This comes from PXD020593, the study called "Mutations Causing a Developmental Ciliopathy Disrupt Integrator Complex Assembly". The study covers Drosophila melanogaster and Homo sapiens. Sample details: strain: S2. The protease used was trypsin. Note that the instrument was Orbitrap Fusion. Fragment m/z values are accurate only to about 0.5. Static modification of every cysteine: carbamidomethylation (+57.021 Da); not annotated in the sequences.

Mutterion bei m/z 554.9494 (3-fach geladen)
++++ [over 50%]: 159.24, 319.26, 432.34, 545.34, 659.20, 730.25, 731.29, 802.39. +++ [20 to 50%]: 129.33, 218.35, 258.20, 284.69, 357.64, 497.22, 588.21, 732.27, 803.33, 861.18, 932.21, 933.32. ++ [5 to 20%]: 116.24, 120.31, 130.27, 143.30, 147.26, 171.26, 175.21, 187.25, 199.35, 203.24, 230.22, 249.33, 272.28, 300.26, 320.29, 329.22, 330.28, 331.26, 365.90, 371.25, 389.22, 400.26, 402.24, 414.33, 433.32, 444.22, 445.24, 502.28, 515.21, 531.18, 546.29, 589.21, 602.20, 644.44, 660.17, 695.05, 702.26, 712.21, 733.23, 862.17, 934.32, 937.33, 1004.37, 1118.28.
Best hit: KSDPCAAMAWIITAK
Confidence: confident
Modified residues: only the fixed ones | Calculated mass: 1661.8269 Da | Explained intensity: 66% | From protein: Integrator complex subunit 10 (IntS10, Q9VZM7) | Location: 20-34 | Protein's organism: Drosophila melanogaster | Order not fixed by the main ion series: K1-C5
Annotation:
y1 147.26
imm(W) 159.24
y2 218.35
y3 319.26
b6++ 330.28
b7++ 365.90
y7++ 402.24
y4 432.34
y4 M+1 433.32
y5 545.34
y5 M+1 546.29
b5 588.21
b5 M+1 589.21
b6 659.20
b6 M+1 660.17
b7-H2O 712.21
b7 730.25
y6 731.29
y6 M+1 732.27
y7 802.39
y7 M+1 803.33
b8 861.18
b8 M+1 862.17
b9 932.21
y8 933.32
y8 M+1 934.32
y9 1004.37
b10 1118.28